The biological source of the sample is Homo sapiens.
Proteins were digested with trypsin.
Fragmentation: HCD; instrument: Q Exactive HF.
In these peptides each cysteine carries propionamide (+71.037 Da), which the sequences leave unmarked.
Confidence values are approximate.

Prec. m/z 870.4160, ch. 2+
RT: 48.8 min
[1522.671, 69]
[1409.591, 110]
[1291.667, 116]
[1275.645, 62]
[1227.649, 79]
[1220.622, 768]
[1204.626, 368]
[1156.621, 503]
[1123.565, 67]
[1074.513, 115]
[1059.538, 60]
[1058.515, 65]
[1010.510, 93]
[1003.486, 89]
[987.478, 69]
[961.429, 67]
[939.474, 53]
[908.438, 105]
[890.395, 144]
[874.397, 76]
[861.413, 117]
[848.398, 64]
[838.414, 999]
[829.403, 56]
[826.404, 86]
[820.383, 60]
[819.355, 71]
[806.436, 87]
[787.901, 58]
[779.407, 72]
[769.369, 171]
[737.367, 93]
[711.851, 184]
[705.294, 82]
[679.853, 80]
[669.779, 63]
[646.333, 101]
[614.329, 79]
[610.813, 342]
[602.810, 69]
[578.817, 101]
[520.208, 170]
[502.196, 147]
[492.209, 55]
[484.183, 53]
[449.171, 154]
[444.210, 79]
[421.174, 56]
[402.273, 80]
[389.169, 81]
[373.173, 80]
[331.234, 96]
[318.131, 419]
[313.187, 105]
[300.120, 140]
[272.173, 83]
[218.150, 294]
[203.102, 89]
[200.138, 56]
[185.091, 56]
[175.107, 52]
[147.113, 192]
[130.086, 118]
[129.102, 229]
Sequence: TTDMAPSKETEM[+15.9949]ALAK
P(correct): 0.99
Other candidates: -
PTMs: oxidation on M12
Molecular formula: C71H122N18O28S2
Calculated mass: 1738.8117 Da
Error: +3.3 ppm
Share of listed intensity explained: 76%
Bond coverage: 11 of 15
Species: Homo sapiens
Observed mass: 1738.817 Da
Residues whose order the peaks leave open: S7-K8, T10-M12
Peak annotations: {"838.41": "precursor-CH4SO++", "1220.62": "y11", "1156.62": "y11-CH4SO", "318.13": "b3", "610.81": "y11++", "218.15": "y2", "129.10": "y1-H2O", "147.11": "y1", "711.85": "y13++", "769.37": "y14++", "520.21": "b5", "449.17": "b4", "502.20": "b5-H2O", "300.12": "b3-H2O", "130.09": "y1-NH3", "861.41": "precursor-H2O++", "1291.67": "y12", "1409.59": "b13", "313.19": "PSK internal", "908.44": "y8", "646.33": "y12++", "578.82": "y11-CH4SO++", "331.23": "y3", "737.37": "y14-CH4SO++", "203.10": "b2", "705.29": "b13++", "679.85": "y13-CH4SO++", "402.27": "y4", "614.33": "y12-CH4SO++", "779.41": "y7", "1522.67": "b14", "1123.57": "y10", "961.43": "b9", "669.78": "b12++", "200.14": "y2-H2O", "185.09": "b2-H2O", "421.17": "a4", "492.21": "a5", "175.11": "a2"}